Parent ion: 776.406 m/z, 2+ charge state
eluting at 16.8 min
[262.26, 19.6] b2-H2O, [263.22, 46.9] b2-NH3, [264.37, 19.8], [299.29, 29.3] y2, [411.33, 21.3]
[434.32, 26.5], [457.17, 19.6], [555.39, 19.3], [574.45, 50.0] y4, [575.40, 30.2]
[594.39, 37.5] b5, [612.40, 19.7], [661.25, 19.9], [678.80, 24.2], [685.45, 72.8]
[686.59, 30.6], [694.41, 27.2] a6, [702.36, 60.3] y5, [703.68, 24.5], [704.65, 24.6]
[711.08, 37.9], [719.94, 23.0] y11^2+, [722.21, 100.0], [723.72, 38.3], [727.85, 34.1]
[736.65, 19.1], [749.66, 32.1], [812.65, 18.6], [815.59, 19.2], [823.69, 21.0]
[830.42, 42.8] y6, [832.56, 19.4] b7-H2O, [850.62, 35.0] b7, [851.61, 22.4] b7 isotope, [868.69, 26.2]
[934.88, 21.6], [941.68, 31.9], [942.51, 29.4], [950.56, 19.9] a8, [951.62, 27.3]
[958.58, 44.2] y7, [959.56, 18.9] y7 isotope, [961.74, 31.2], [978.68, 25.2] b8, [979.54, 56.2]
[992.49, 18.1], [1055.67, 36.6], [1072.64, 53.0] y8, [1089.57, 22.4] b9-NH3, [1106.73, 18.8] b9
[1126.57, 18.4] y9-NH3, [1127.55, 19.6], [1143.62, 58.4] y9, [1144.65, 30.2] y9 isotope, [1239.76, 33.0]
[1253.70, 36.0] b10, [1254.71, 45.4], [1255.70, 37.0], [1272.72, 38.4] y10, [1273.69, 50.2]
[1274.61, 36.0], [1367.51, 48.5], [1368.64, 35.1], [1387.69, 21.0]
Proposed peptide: LR[Label:13C(6)15N(4)]EANQQQQFNR[Label:13C(6)15N(4)]
Chance of being right: 99%
Formula: C51[13C]12H102N16[15N]8O21 | Calculated mass: 1550.7817 Da | Matched intensity: 38% | Protein: Spectrin alpha chain, non-erythrocytic 1 (Sptan1, P16546) | Location: 674-685 | Organism: Mus musculus | Observed mass: 1550.797 Da | Stretches of unproven order: N11-R12

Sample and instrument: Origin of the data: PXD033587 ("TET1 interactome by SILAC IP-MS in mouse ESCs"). Species sampled: Mus musculus. The sample: material: embryonic stem cells; silac mix: empty vector IP (light) vs Tet1 FLAG IP (heavy). Proteins were proteolysed with trypsin. Instrument: LTQ Orbitrap Velos, CID. MS2 resolution: low (0.5 m/z tolerance).